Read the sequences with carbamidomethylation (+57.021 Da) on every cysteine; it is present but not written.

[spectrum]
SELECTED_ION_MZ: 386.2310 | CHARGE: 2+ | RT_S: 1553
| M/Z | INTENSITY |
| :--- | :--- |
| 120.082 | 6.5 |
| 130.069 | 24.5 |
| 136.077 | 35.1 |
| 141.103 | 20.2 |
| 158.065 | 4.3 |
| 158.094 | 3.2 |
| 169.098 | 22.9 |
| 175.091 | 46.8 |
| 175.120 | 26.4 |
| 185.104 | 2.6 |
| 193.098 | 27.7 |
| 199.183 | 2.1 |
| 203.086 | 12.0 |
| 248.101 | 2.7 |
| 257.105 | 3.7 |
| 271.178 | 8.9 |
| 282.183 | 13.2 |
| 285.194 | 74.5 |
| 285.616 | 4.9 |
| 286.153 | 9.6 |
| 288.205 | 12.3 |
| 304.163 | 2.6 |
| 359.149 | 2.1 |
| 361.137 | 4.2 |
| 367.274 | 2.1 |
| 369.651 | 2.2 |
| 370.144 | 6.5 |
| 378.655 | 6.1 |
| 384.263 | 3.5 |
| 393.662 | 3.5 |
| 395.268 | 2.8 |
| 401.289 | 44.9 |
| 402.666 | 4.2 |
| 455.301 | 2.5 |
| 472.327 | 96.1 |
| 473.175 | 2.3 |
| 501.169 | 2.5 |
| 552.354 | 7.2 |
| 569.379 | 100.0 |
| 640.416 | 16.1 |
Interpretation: MAPAILR (confidence 70%) / none of these (confidence 30%)
Precursor neutral mass: 770.447 Da
Ion assignments:
141.103: internal AP-CO
158.094: y1-NH3
169.098: internal AP
175.091: a2
175.120: y1
203.086: b2
271.178: y2-NH3
282.183: internal PAI
285.194: y5 2+
288.205: y2
384.263: y3-NH3
395.268: internal PAIL
401.289: y3
455.301: y4-NH3
472.327: y4
552.354: y5-NH3
569.379: y5
640.416: y6

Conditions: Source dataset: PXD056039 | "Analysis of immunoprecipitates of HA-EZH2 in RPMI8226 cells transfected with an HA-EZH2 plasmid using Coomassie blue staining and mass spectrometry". Source organism: Homo sapiens. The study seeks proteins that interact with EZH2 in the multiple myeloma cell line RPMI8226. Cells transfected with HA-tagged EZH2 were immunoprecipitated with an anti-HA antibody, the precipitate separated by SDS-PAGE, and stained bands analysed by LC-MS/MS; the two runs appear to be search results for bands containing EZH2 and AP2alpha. Recorded for this sample: strain: RPMI8226; material: myeloma cell line immunoprecipitate; genotype: transfected with HA-EZH2 plasmid; treatment: anti-HA immunoprecipitation (bait HA-EZH2); extract: anti-HA immunoprecipitate, SDS-PAGE gel band, trypsin digest. The digesting enzyme was trypsin. The peptide ions were fragmented by HCD; the mass spectrometer was LTQ Orbitrap.